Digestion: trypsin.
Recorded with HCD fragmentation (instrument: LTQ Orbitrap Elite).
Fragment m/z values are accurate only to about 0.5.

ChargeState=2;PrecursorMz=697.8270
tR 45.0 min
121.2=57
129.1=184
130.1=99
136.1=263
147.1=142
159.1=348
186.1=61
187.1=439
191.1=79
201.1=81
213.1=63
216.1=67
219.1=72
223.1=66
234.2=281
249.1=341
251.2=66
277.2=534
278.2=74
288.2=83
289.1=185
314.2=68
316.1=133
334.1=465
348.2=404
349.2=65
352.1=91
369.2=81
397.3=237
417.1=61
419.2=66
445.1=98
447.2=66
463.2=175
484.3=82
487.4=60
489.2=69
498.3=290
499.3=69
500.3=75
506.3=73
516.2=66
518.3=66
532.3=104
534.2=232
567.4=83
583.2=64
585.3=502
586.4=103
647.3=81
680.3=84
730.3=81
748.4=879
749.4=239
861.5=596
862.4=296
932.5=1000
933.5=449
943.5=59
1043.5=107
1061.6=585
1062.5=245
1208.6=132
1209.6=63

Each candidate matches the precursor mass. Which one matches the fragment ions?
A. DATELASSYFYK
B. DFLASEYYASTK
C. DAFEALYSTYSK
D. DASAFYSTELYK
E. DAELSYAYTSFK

C, DAFEALYSTYSK. The counts of b and y ions that match are 6 for A, 4 for B, 15 for C, 3 for D and 5 for E.

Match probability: 0.99
What each peak is: y1-18 (129.1); imm(Y) (136.1); y1 (147.1); a2 (159.1); b2 (187.1); y2-18 (216.1); y2 (234.2); b3-18 (316.1); b3 (334.1); y3 (397.3); b4-18 (445.1); b4 (463.2); y4 (498.3); y4+i (499.3); a5 (506.3); b5-18 (516.2); b5 (534.2); y5-18 (567.4); y5 (585.3); y5+i (586.4); b6 (647.3); y6-18 (730.3); y6 (748.4); y6+i (749.4); y7 (861.5); y7+i (862.4); y8 (932.5); y8+i (933.5); y9-18 (1043.5); y9 (1061.6); y9+i (1062.5); y10 (1208.6); y10+i (1209.6)